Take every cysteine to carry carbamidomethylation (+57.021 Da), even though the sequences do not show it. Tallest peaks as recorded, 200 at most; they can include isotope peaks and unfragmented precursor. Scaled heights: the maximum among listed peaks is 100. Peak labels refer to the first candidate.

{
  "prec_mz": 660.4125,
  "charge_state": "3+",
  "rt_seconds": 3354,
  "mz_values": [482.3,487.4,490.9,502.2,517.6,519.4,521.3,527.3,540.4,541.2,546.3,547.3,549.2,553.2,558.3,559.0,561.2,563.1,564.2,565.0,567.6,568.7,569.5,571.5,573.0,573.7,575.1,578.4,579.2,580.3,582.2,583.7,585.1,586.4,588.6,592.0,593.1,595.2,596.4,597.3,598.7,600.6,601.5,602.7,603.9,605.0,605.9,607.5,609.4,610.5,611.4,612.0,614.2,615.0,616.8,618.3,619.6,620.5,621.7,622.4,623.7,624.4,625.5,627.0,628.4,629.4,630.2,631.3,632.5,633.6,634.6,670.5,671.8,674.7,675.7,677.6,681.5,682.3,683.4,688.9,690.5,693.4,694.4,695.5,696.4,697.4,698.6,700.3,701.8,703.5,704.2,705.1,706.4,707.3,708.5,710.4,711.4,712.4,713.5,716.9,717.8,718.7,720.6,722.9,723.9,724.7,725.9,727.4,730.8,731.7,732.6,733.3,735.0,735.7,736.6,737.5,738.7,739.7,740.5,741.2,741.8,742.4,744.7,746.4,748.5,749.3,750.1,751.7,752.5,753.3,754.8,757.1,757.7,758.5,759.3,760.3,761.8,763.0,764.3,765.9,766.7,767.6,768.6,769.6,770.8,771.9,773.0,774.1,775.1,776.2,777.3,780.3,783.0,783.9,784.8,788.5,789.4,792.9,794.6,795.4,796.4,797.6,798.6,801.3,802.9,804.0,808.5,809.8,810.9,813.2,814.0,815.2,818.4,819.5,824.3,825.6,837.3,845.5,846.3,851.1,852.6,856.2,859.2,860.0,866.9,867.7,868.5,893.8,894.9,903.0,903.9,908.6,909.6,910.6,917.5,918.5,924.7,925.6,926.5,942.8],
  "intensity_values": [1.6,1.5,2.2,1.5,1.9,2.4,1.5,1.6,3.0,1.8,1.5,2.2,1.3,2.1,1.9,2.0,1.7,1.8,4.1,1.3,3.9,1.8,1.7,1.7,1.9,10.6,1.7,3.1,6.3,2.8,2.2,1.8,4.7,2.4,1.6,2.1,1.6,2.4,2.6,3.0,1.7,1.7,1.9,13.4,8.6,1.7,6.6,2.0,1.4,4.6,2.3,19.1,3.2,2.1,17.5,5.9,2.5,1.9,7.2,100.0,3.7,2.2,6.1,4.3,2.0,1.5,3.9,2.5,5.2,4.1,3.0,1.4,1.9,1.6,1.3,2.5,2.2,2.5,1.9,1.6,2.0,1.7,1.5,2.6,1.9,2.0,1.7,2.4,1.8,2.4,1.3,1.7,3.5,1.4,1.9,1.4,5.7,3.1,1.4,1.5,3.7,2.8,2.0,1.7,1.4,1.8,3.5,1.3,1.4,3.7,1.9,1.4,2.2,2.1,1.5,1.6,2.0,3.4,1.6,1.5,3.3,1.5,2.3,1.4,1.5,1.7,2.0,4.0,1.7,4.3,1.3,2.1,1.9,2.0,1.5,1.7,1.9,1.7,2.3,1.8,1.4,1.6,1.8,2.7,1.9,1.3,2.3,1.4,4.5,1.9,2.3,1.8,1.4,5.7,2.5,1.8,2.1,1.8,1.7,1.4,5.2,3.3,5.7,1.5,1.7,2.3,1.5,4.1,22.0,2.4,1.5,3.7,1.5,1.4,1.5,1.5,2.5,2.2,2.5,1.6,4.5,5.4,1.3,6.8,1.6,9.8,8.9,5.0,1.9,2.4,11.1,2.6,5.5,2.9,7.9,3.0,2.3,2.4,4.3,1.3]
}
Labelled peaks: 909.6 b(9); 810.9 b(16)++; 612.0 b(18)+++ +NV; 622.4 y(18)+++ or b(6)-H2O; 910.6 b(9) isotope
Candidates, best first:
1) DLRLAAAVVKGRKVAANVK (0.98)
Formula: C87H159N29O23 | Monoisotopic mass: 1978.2164 Da | Precursor mass error: -0.3 ppm | Matched intensity: 22% | Protein: 3-isopropylmalate dehydratase (leu2, O14289) | Location: 366-384 | Taxon: Schizosaccharomyces pombe | Measured neutral mass: 1978.216 Da | Stretches of unproven order: D1-V9, K10-A16, N17-V18

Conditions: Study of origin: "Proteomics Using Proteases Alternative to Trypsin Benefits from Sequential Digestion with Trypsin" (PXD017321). The sample analysed here came from Schizosaccharomyces pombe OY26. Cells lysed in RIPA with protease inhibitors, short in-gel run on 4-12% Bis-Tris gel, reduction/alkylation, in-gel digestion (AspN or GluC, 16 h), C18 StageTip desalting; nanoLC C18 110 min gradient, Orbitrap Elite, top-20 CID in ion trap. Sample conditions: strain: oy26; material: whole cell lysate; extract: in-gel digest with AspN. Digestion was done with Asp-N. Data were collected with CID fragmentation on LTQ Orbitrap Elite. MS2 resolution: low (0.5 m/z tolerance).